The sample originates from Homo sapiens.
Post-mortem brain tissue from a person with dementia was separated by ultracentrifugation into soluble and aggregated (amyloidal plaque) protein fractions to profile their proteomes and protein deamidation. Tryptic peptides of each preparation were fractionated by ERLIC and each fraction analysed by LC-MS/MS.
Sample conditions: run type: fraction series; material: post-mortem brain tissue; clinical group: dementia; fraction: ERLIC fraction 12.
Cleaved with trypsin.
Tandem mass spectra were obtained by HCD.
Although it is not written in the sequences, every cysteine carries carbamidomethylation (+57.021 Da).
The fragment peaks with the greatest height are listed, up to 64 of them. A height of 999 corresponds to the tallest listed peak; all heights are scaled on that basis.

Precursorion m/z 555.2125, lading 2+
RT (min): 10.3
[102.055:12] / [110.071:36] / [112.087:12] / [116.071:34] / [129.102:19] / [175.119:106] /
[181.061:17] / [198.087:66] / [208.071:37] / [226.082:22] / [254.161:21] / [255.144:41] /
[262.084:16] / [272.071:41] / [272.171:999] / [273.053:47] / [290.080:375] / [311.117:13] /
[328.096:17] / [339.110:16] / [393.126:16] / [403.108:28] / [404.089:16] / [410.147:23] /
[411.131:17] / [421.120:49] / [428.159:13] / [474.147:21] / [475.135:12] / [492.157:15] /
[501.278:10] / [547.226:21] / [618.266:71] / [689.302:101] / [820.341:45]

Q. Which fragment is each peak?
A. 112.09 -> imm. R-NH3, 175.12 -> y1, 254.16 -> y2-H2O, 255.14 -> y2-NH3, 262.08 -> a2, 272.07 -> b2-H2O, 272.17 -> y2, 273.05 -> b2-NH3, 290.08 -> b2, 393.13 -> a3, 403.11 -> b3-H2O, 404.09 -> b3-NH3, 421.12 -> b3, 474.15 -> b4-H2O, 475.14 -> b4-NH3, 492.16 -> b4, 547.23 -> y4, 618.27 -> y5, 689.30 -> y6, 820.34 -> y7

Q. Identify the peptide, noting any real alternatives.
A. [Carbamyl]-N[Deamidated]MMAACDPR
Estimated confidence: firm

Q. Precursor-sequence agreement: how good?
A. Referenced to the computed m/z of 555.2123, the error is +0.4 ppm.

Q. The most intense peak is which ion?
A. m/z 272.171 represents y2, namely the last 2 residues (PR), charge 1+.

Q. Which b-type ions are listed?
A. b2, b3 and b4.